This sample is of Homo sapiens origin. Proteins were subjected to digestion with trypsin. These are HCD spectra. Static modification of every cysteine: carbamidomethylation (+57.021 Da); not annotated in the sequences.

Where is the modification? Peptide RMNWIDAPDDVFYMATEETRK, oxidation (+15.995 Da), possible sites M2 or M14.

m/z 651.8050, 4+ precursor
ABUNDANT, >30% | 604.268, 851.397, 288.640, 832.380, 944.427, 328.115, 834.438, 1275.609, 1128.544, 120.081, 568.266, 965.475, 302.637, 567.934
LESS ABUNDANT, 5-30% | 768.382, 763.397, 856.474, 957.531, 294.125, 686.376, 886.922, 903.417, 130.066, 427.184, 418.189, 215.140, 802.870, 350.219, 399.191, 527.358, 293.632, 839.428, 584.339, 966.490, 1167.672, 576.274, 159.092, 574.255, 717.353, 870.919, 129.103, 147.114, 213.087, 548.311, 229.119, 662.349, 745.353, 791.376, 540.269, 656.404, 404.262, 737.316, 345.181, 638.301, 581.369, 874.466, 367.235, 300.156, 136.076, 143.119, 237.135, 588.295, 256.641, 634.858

Evidence: b4 at 604.268, b6 at 832.380 and y14²⁺ at 851.397. Fits M2. Does not fit M14. M2 bears the modification, and the peptide is RM[+15.9949]NWIDAPDDVFYMATEETRK.

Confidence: firm, 99%
Fragment matches:
m/z 120.081: imm F
m/z 129.103: y1-H2O
m/z 136.076: imm Y
m/z 147.114: y1
m/z 159.092: imm W
m/z 213.087: int. PD
m/z 229.119: int. ID
m/z 293.632: b4-H2O²⁺
m/z 294.125: b4-NH3²⁺
m/z 300.156: int. IDA
m/z 302.637: b4²⁺
m/z 328.115: int. PDD
m/z 404.262: y3
m/z 418.189: b3
m/z 427.184: int. PDDV
m/z 540.269: b4-CH4SO
m/z 567.934: y14³⁺
m/z 568.266: y14³⁺ 13C
m/z 574.255: int. PDDVF
m/z 576.274: a4
m/z 604.268: b4
m/z 662.349: y5
m/z 717.353: b5
m/z 737.316: int. PDDVFY
m/z 745.353: y12²⁺
m/z 763.397: y6
m/z 768.382: b6-CH4SO
m/z 802.870: y13²⁺
m/z 832.380: b6
m/z 834.438: y7
m/z 851.397: y14²⁺
m/z 886.922: y15²⁺
m/z 903.417: b7
m/z 944.427: y16²⁺
m/z 965.475: y8
m/z 1128.544: y9
m/z 1275.609: y10